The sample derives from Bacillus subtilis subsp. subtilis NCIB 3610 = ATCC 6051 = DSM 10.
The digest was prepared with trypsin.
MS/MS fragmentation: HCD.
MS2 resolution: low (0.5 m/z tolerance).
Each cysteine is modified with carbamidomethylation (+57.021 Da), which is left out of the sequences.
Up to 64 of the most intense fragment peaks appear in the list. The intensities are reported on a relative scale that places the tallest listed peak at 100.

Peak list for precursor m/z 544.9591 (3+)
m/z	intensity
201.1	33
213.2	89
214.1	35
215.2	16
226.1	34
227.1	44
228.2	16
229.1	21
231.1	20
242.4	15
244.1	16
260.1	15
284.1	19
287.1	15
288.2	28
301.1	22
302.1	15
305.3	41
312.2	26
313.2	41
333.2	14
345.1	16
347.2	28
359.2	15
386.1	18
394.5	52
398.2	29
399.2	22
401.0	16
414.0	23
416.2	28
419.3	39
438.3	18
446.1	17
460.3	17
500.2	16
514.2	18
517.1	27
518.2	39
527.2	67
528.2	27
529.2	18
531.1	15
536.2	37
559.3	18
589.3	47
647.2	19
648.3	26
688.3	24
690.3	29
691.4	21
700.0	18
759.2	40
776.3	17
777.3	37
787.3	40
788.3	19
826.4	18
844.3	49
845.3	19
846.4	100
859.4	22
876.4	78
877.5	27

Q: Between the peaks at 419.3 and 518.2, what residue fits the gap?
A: The two peaks differ by 98.9; this matches valine (V), residue mass 99.1.

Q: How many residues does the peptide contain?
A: 17 residues long.

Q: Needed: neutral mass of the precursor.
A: Subtract 1.00728 from the m/z and multiply the result by 3: 1631.855 Da.

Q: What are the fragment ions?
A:
m/z 305.3: y3 +SAK
m/z 419.3: y4 +N
m/z 518.2: y5 +V
m/z 589.3: y6 +A
m/z 690.3: y7 +T
m/z 787.3: y8 +P
m/z 394.5: y8²⁺
m/z 844.3: y9 +G
m/z 227.1: b2 +LI
m/z 559.3: b6
m/z 846.4: b9 +TEG
m/z 287.1: y3-H2O
m/z 500.2: y5-H2O
m/z 788.3: y8 isotope
m/z 845.3: y9 isotope

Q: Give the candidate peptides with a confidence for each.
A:
- LIAGGFTEGPTAVNSAK - 99%

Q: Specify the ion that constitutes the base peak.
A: That peak, m/z 846.4, is b9: the first 9 residues (LIAGGFTEG), charge 1+.